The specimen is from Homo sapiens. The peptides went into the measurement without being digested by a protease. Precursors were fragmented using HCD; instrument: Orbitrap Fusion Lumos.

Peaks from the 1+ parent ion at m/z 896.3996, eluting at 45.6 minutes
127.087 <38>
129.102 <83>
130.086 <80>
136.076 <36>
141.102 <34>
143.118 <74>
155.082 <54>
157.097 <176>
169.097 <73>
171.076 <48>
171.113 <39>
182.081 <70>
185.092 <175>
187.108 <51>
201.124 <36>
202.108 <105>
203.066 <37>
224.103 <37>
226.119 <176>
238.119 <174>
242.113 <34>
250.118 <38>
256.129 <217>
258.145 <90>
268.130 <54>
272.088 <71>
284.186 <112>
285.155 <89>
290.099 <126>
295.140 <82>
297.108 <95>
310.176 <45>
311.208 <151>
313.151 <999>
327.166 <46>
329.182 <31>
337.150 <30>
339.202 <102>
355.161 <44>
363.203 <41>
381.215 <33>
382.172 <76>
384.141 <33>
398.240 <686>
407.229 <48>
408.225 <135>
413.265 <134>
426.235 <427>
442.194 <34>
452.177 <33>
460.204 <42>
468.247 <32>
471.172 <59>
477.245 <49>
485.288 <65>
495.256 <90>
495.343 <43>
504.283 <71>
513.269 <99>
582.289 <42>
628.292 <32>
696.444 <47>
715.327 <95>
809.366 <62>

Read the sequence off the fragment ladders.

Converting the precursor at m/z 896.3996 (1+) to neutral mass gives 895.392 Da.

y series, read from the C-terminus, starting from water plus a proton (19.018):
y1 182.081: +163.063 = Y
y2 297.108: +115.027 = D
y3 384.141: +87.033 = S
y4 471.172: +87.031 = S
y? 809.366: +338.194 = a gap (residues unknown)
Between the last y ion and the whole peptide (MH+): 87.03 = S

b series | from N-terminus | start H+ (1.007):
b2 185.092: +184.085 = a gap that may be P + S (this step gives no order)
b3 256.129: +71.037 = A
b4 313.151: +57.022 = G
b5 426.235: +113.084 = L/I
b6 513.269: +87.034 = S
b8 715.327: +202.058 = a gap that may be A + M, or C + V, or D + S (this step gives no order)
From the end of the b ladder to the whole peptide (MH+, less water): 163.06 = Y

Across the two ladders, b 185.092 to the complement of y 809.366: 97.05 = P

SPAGISSDY, calculated mass 895.392 Da, is the peptide that was matched. Note that the steps do not separate L from I.

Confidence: 99%
Assignments: 182.081: y1, 297.108: y2, 384.141: y3, 471.172: y4, 809.366: y8, 185.092: b2, 256.129: b3, 313.151: b4, 426.235: b5, 513.269: b6, 715.327: b8, 295.140: b4-18, 408.225: b5-18, 495.256: b6-18, 582.289: b7-18, 157.097: a2, 285.155: a4, 398.240: a5, 141.102: int PA-28, 143.118: int GI-28, 169.097: int PA, 171.113: int GI, 201.124: int IS, 203.066: int SD, 226.119: int PAG, 258.145: int GIS, 272.088: int SSD-18, 290.099: int SSD, 329.182: int AGIS, 339.202: int PAGI, 136.076: imm Y